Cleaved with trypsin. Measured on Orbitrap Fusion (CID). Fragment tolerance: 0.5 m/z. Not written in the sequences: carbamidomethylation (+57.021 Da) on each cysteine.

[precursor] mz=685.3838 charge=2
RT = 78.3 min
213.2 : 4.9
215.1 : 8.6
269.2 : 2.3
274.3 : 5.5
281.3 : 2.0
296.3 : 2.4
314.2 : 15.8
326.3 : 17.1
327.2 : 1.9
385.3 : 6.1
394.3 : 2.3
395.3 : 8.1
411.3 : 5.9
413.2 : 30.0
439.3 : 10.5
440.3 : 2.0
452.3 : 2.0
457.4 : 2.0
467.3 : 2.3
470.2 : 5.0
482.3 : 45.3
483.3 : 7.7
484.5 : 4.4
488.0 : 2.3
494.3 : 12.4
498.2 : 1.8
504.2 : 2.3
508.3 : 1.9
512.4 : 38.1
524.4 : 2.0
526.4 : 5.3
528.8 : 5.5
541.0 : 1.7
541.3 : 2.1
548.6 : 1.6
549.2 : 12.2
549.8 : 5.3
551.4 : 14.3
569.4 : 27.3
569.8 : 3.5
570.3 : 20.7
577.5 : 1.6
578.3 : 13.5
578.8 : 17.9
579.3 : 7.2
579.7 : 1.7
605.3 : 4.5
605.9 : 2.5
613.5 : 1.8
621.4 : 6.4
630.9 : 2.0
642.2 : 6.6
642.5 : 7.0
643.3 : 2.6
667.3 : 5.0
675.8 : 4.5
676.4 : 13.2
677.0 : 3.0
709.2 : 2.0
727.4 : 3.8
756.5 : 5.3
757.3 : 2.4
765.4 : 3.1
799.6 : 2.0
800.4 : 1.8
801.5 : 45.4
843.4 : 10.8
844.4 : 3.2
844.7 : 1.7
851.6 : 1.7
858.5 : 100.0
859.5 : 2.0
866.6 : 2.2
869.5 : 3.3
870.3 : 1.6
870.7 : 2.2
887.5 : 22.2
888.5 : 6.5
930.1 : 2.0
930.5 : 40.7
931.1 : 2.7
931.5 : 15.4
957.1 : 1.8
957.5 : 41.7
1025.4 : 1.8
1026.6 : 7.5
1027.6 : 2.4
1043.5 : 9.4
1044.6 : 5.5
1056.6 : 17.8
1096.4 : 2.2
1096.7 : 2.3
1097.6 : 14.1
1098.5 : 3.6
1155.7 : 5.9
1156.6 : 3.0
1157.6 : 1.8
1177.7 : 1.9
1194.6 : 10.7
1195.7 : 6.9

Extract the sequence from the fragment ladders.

Taking the precursor at m/z 685.3838 with its charge of 2+, we get a neutral mass of 1368.753 Da.

From a start of water plus a proton (19.018), the y ions read from the C-terminal end:
y2 274.3: +255.3 = possibly R + V
y4 504.2: +229.9 = possibly D + D, or E + T, or M + V
y5 605.3: +101.1 = T
y7 801.5: +196.2 = possibly P + V
y8 858.5: +57.0 = G
y9 957.5: +99.0 = V
y10 1056.6: +99.1 = V
y11 1155.7: +99.1 = V
Subtract the last y ion from the whole peptide (MH+): 214.1 = possibly D + V, or L/I + T

The b ions, taken from the N-terminus, build up from a proton (1.007):
b2 215.1: +214.1 = possibly D + V, or L/I + T
b3 314.2: +99.1 = V
b4 413.2: +99.0 = V
b5 512.4: +99.2 = V
b6 569.4: +57.0 = G
b8 765.4: +196.0 = possibly P + V
b9 866.6: +101.2 = T
b11 1096.7: +230.1 = possibly D + D, or E + T, or M + V
b12 1195.7: +99.0 = V
Subtract the last b ion from the whole peptide (MH+, less water): 156.0 = R

Sequence with mass gaps: [214.1]VVVG[196.0]T[230.1]VR.

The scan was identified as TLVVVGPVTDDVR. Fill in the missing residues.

214.1 = TL (calculated 214.132)
196.0 = PV (calculated 196.121)
230.1 = DD (calculated 230.054)
Calculated mass 1368.761 Da; observed 1368.753 Da.

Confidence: firm, 99%
What each peak is:
m/z 858.5: y8
m/z 801.5: y7
m/z 957.5: y9
m/z 512.4: b5
m/z 413.2: b4
m/z 569.4: b6
m/z 578.8: y11²⁺
m/z 1056.6: y10
m/z 314.2: b3
m/z 551.4: b6-H2O
m/z 676.4: parent-H2O²⁺
m/z 494.3: b5-H2O
m/z 215.1: b2
m/z 395.3: b4-H2O
m/z 1195.7: b12
m/z 385.3: a4
m/z 1155.7: y11
m/z 274.3: y2
m/z 528.8: y10²⁺
m/z 605.3: y5
m/z 765.4: b8
m/z 1156.6: y11 M+1
m/z 296.3: b3-H2O
m/z 504.2: y4
m/z 1096.7: b11
m/z 866.6: b9
m/z 859.5: y8 M+1